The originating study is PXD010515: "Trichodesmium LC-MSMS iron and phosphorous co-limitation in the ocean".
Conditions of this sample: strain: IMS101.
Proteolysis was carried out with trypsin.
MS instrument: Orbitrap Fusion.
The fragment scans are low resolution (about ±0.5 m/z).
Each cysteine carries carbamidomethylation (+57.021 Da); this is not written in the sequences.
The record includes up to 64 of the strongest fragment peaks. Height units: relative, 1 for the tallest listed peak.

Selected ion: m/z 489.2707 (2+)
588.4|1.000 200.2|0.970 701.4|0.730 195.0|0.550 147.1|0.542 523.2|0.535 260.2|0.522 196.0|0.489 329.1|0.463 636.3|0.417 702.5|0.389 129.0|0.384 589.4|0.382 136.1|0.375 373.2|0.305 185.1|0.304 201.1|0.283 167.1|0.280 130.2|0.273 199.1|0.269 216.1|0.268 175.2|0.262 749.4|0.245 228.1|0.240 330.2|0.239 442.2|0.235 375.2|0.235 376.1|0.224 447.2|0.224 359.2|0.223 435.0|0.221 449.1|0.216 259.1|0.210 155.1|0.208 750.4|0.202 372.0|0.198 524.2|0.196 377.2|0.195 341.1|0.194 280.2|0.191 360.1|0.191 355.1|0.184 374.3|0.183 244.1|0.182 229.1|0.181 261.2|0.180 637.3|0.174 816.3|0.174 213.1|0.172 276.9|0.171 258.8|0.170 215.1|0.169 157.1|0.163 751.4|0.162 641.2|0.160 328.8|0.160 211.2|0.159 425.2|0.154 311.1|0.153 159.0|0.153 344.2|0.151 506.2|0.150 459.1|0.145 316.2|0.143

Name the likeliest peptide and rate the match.
EM[Oxidation]ISQLLK, confident

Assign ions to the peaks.
ion	m/z
y5	588.4
y6	701.4
y1	147.1
y2	260.2
y6 iso1	702.5
y1-H2O	129.0
y5 iso1	589.4
y3	373.2
b2-H2O	259.1
b2	276.9
b4-H2O	459.1

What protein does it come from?
Response regulator receiver protein (Tery_3248, Q10ZG2), residues 15 to 22.